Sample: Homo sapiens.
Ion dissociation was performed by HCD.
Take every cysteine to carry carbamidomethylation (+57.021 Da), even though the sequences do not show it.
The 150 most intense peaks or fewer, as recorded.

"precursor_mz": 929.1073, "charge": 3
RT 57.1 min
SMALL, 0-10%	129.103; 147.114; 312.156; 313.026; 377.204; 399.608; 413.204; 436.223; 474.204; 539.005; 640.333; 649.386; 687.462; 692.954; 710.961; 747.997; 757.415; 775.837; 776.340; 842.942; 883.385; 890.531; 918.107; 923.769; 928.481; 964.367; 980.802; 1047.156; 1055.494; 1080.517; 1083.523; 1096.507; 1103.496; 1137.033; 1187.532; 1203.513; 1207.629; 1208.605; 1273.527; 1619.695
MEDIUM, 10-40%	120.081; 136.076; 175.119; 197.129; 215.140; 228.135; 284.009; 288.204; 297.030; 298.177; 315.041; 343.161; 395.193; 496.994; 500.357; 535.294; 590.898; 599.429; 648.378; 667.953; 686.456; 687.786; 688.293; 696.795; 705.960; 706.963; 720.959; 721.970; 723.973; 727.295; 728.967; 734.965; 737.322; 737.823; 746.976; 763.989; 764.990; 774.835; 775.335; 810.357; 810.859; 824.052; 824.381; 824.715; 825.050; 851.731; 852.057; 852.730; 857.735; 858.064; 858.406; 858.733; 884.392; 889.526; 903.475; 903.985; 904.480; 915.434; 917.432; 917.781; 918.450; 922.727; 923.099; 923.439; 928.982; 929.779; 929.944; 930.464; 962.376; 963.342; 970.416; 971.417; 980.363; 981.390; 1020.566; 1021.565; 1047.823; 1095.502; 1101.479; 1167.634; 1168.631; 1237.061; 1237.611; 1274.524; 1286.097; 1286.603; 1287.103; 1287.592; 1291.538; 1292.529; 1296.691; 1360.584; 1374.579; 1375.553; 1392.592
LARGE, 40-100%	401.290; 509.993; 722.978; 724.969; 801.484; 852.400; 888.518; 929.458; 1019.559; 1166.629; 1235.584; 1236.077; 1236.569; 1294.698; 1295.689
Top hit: GGIDMDGNGYPDVTVGAFMSDSVVLLR (strong)
Formula: C120H189N31O41S2 | Monoisotopic mass: 2784.3099 Da | Mass error: -3.5 ppm | Matched intensity: 31% | Bonds covered: 17 of 26 | Neutral mass: 2784.300 Da | Order not fixed by the main ion series: G1-I3, D6-Y10, P11-V13, G16-A17
Interpreted peaks:
175.119 y1+
288.204 y2+
401.290 y3+
500.357 y4+
599.429 y5+
686.456 y6+
801.484 y7+
888.518 y8+
1019.559 y9+
1166.629 y10+
1294.698 y12+
903.475 y17++
228.135 b3+
343.161 b4+
474.204 b5+
980.363 b10+
1291.538 b13+
1392.592 b14+
1619.695 b17+
962.376 b10-H2O+
963.342 b10-NH3+
1273.527 b13-H2O+
1274.524 b13-NH3+
1374.579 b14-H2O+
1375.553 b14-NH3+
923.099 prec-H2O+++
312.156 int(PDV)
413.204 int(PDVT)
120.081 immonium F
136.076 immonium Y
687.462 y6+ M+1
889.526 y8+ M+1
890.531 y8+ M+2
923.439 prec-H2O+++ M+1
923.769 prec-H2O+++ M+2
1020.566 y9+ M+1
1021.565 y9+ M+2
1167.634 y10+ M+1
1168.631 y10+ M+2